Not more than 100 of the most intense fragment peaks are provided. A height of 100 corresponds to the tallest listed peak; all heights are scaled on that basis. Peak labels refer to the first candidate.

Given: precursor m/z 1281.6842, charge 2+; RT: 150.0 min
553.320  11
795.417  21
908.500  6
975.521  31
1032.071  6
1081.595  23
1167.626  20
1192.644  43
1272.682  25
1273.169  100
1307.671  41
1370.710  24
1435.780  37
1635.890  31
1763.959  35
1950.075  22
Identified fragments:
553.32 y4
795.42 y6 +NQ
908.50 y7 +I
1192.64 y10 +ANV
1307.67 y11 +D
1435.78 y12 +K
1635.89 y14 +SL
1763.96 y15 +Q
1950.08 y17 +SV
975.52 y17²⁺
1032.07 y18²⁺ +I
1081.60 y19²⁺ +V
1167.63 y21²⁺ +GD
1370.71 b13
1272.68 precursor-H2O²⁺
1273.17 precursor-NH3²⁺
Possible identities:
1. VEGDVISVQSLKDANVINQHIQR: 0.99
Monoisotopic mass: 2561.3562 Da
Intensity explained: 100%
Backbone bonds with an ion: 12 of 22
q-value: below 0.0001
Protein's organism: Pseudomonas putida
Order not shown by the fragments: V1-E2, G3-D4, S7-V8, S10-L11, A14-V16, N18-Q19, H20-R23

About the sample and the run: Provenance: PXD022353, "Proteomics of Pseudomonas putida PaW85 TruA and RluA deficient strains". The analysed material came from Pseudomonas putida KT2440. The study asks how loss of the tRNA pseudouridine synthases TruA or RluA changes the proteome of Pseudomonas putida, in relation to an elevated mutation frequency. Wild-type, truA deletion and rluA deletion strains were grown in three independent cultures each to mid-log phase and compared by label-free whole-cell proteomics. Recorded for this sample: strain: PaW85 (KT2440 isogenic); material: whole cells; genotype: wild type; medium: M9 glucose + casamino acids; time: mid-log phase. Protein digestion was performed with trypsin. Spectra were acquired on LTQ Orbitrap XL.